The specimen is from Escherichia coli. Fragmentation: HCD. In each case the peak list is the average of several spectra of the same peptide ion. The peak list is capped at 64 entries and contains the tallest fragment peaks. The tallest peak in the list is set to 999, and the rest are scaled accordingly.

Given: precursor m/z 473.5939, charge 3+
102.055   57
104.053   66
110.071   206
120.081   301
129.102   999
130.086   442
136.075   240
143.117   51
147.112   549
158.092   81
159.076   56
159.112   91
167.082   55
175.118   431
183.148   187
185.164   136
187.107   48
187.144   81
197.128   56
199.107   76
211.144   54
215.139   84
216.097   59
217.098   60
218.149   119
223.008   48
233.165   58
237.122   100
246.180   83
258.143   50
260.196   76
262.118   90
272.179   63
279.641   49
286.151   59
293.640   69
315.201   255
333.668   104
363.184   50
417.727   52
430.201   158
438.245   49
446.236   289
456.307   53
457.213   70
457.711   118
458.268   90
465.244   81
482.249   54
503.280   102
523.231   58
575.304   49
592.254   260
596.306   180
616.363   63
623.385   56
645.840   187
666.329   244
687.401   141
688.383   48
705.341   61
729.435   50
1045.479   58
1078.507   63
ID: KVIDEMRSELAK (near certain, 99%)
Modifications: none; Monoisotopic mass: 1417.7599 Da; Order taken from the database: M6-L10
Peaks accounted for: 147.11 y1+, 218.15 y2+, 417.73 y7++, 482.25 y8++, 1078.51 y9+, 596.31 y10++, 645.84 y11++, 129.10 y1-H2O+, 130.09 y1-NH3+, 211.14 b2-NH3+, 102.06 E immonium, 104.05 M immonium